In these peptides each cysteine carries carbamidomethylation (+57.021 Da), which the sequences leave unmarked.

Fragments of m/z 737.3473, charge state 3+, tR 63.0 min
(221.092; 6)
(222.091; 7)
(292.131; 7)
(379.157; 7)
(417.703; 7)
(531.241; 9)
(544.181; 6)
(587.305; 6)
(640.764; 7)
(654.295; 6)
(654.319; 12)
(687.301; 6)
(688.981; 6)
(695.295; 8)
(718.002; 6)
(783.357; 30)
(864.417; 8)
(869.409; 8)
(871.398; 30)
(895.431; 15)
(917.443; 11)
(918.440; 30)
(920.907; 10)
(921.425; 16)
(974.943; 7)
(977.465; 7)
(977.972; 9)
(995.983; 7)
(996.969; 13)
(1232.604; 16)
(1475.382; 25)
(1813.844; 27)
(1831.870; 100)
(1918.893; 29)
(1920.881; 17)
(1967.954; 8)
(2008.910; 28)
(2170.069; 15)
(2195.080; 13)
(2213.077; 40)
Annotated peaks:
  871.40 y8
  1232.60 y11
  1831.87 y17
  1918.89 y18
  221.09 b2
  292.13 b3
  379.16 b4
  1813.84 y17-H2O
Peptide: GYASPMSGNITFLSAEDNHAK
Reliability: probable
PTMs: none | Mass error: +4.1 ppm | Explained intensity: 36% | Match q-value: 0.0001 | Protein's organism: Flavobacterium johnsoniae | Precursor neutral mass: 2209.020 Da

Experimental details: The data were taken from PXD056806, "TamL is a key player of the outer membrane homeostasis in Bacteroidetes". The sample material stems from Flavobacterium johnsoniae. Recorded for this sample: medium: CYE medium. Protease for the digest: trypsin. Instrument of acquisition: timsTOF Pro.